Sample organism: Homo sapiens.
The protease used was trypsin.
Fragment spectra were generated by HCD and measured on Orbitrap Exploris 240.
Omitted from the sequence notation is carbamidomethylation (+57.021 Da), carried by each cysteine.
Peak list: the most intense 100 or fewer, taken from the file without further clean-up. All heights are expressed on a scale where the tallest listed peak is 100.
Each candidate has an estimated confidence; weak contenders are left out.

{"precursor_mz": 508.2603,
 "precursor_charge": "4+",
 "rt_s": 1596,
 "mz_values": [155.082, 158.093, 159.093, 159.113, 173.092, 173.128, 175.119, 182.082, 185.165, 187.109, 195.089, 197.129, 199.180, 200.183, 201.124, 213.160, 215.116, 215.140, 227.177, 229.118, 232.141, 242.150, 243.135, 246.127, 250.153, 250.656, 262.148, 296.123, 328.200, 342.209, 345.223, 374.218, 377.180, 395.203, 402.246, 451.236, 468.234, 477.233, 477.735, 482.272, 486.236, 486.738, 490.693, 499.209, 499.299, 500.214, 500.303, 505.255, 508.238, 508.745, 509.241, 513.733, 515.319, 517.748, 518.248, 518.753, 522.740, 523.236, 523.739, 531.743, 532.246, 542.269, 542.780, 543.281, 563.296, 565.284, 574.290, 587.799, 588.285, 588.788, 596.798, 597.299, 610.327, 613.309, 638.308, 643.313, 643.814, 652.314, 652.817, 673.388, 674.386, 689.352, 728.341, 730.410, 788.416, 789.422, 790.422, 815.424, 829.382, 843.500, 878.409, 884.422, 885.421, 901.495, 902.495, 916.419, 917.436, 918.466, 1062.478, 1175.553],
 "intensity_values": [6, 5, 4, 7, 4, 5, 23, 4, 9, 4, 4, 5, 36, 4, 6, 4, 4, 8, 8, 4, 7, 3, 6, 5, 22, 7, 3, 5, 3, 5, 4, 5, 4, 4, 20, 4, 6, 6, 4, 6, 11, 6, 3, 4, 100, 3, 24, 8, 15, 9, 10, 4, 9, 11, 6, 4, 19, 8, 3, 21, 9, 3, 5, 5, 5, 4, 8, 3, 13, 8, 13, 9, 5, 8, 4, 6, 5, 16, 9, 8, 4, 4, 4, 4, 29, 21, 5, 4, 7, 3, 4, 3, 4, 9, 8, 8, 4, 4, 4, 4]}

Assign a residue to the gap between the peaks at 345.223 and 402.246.
gap=57.023; residue=glycine (G); residue mass=57.021

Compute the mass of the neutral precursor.
Using (m/z − 1.00728) × 4, the mass is 2029.012 Da.

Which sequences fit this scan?
ELLHGHQSCLQVEPGLGR
Probability: 0.99

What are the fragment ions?
155.082 -> int. PG | 158.093 -> y1-NH3 | 175.119 -> y1 | 195.089 -> int. HG | 199.180 -> int. LL-CO | 200.183 -> int. LL-CO iso1 | 201.124 -> int. VE-CO | 215.116 -> y2-NH3 | 215.140 -> a2 | 227.177 -> int. LL | 229.118 -> int. VE | 232.141 -> y2 | 242.150 -> int. LQ | 243.135 -> b2 | 250.153 -> y5++ | 250.656 -> y5++ iso1 | 328.200 -> y3-NH3 | 345.223 -> y3 | 402.246 -> y4 | 468.234 -> b12+++ | 482.272 -> y5-NH3 | 499.299 -> y5 | 500.303 -> y5 iso1 | 522.740 -> b9-H2O++ | 531.743 -> b9++ | 532.246 -> b9++ iso1 | 588.285 -> b10++ | 588.788 -> b10++ iso1 | 610.327 -> y6-H2O | 643.313 -> b11-H2O++ | 643.814 -> b11-H2O++ iso1 | 652.314 -> b11++ | 652.817 -> b11++ iso1 | 885.421 -> b8-NH3 | 1062.478 -> b9 | 1175.553 -> b10

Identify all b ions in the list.
b2, b9, b10, b11 and b12.

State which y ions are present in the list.
y1, y2, y3, y4 and y5.